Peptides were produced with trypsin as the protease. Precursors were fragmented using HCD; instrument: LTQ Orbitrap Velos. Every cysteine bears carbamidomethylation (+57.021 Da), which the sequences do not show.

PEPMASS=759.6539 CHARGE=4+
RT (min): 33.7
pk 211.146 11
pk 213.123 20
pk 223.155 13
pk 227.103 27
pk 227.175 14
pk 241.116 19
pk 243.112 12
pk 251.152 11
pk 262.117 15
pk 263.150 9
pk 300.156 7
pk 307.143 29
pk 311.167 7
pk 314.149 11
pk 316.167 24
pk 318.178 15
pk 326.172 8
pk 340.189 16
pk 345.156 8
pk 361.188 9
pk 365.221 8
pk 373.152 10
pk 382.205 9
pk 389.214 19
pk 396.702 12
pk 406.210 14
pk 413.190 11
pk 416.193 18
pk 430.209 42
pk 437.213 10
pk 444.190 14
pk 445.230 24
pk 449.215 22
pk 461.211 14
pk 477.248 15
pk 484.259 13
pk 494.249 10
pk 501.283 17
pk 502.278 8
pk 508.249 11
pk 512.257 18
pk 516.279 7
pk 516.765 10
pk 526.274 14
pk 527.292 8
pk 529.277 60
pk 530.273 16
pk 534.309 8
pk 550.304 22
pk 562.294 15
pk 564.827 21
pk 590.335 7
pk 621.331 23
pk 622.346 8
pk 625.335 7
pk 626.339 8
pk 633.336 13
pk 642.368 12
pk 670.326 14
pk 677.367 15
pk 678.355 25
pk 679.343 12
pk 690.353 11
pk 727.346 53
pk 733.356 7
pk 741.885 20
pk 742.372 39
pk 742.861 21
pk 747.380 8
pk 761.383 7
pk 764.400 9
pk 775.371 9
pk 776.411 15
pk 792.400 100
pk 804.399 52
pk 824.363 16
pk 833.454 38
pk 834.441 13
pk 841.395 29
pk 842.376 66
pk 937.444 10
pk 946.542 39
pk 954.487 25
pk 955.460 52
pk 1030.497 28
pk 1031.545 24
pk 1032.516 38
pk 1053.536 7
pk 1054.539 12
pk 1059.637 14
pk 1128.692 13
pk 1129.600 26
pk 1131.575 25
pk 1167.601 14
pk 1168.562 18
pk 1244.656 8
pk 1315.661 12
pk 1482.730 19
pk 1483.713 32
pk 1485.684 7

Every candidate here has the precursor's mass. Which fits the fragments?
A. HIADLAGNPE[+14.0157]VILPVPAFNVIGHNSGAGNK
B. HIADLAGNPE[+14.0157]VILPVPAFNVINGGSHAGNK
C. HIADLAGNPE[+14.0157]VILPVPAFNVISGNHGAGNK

B: HIADLAGNPE[+14.0157]VILPVPAFNVINGGSHAGNK. Matching b and y ions: 21 for A, 24 for B and 21 for C.

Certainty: 90%
Marked peaks:
  792.400 b8
  529.277 int(PAFNV)
  727.346 y8
  430.209 int(PAFN)
  1032.516 b10
  841.395 y9
  954.487 y10
  678.355 b7
  1131.575 b11
  445.230 b9^2+
  316.167 int(PAF)
  621.331 b6
  550.304 b5
  741.885 y15^2+
  389.214 y4
  1482.730 y15
  340.189 int(PE[+14.0157]V)
  824.363 y9-NH3
  318.178 y3
  670.326 y7
  526.274 y5
  1167.601 y12
  223.155 a2
  396.702 b8^2+
  508.249 b10-NH3^2+
  251.152 b2
  516.765 b10^2+
  937.444 y10-NH3
  437.213 b4
  764.400 a8
  361.188 int(FNV)
  775.371 b8-NH3
  1244.656 b12
  365.221 int(PVPA)
  733.356 y15-NH3^2+
  300.156 int(IAD)
  311.167 b6^2+
  1053.536 y11